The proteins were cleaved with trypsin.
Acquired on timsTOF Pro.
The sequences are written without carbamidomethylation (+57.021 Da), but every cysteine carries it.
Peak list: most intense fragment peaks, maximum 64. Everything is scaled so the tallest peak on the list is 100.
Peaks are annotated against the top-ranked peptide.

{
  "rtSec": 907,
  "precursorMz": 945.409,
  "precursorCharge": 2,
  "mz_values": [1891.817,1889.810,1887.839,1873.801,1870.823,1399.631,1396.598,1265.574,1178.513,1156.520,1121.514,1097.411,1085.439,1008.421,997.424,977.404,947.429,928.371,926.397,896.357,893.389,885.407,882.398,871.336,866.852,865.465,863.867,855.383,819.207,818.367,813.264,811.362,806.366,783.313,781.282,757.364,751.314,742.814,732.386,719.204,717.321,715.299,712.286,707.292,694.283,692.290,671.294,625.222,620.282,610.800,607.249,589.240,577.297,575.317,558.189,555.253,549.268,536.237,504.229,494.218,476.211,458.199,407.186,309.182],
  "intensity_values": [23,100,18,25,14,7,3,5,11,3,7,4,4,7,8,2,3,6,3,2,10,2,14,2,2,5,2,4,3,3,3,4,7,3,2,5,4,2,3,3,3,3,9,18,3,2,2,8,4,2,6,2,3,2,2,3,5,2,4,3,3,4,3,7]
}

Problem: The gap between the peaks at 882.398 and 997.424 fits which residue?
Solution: The gap equals 115.026 and corresponds to aspartate (D), which has a residue mass of 115.027.

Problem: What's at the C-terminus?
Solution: R, arginine.

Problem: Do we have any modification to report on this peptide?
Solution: No, nothing to report.

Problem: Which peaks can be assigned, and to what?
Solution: 1889.81: prec; 707.29: y7; 882.40: b9; 1178.51: y12; 893.39: y9; 712.29: b7; 997.42: b10; 1121.51: y11; 806.37: y8; 1008.42: y10; 607.25: b6-H2O; 1265.57: y13; 751.31: b8-H2O; 494.22: b5; 1396.60: y14; 694.28: b7-H2O; 476.21: b5-H2O; 407.19: b4

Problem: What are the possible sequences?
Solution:
  ATFSSMSGLDSVSDSGEGR, 0.99

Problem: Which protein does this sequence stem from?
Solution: LIM domain only 7 (Lmo7, A0AAQ4VMW3), residues 1000 to 1018.